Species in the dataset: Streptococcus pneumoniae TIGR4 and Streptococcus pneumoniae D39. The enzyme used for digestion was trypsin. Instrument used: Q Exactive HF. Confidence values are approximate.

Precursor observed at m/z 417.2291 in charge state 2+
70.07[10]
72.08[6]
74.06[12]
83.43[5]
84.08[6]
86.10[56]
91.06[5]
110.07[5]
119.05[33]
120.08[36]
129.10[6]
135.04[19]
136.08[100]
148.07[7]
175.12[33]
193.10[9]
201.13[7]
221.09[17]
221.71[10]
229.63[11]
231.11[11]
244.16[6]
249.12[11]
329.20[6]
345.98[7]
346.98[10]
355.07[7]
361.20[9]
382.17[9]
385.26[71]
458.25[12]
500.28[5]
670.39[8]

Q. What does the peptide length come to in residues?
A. Peptide length = 7 residues.

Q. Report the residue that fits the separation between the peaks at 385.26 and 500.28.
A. For a gap of 115.02, the match is aspartate (D), with residue mass 115.03.

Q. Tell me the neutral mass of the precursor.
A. 832.444 Da. Working: subtract the proton mass 1.00728 from the m/z, then multiply by 2.

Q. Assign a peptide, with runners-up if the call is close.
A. YGLDPLR
Chance of being right: 0.99

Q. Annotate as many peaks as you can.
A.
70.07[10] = imm P
72.08[6] = n/a
74.06[12] = n/a
83.43[5] = n/a
84.08[6] = n/a
86.10[56] = imm L/I
91.06[5] = n/a
110.07[5] = n/a
119.05[33] = n/a
120.08[36] = n/a
129.10[6] = n/a
135.04[19] = n/a
136.08[100] = imm Y
148.07[7] = n/a
175.12[33] = y1
193.10[9] = a2
201.13[7] = n/a
221.09[17] = b2
221.71[10] = n/a
229.63[11] = n/a
231.11[11] = n/a
244.16[6] = n/a
249.12[11] = n/a
329.20[6] = n/a
345.98[7] = n/a
346.98[10] = n/a
355.07[7] = n/a
361.20[9] = n/a
382.17[9] = n/a
385.26[71] = y3
458.25[12] = n/a
500.28[5] = y4
670.39[8] = y6

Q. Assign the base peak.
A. The peak at m/z 136.08 comes from imm Y, that is, the immonium ion of tyrosine.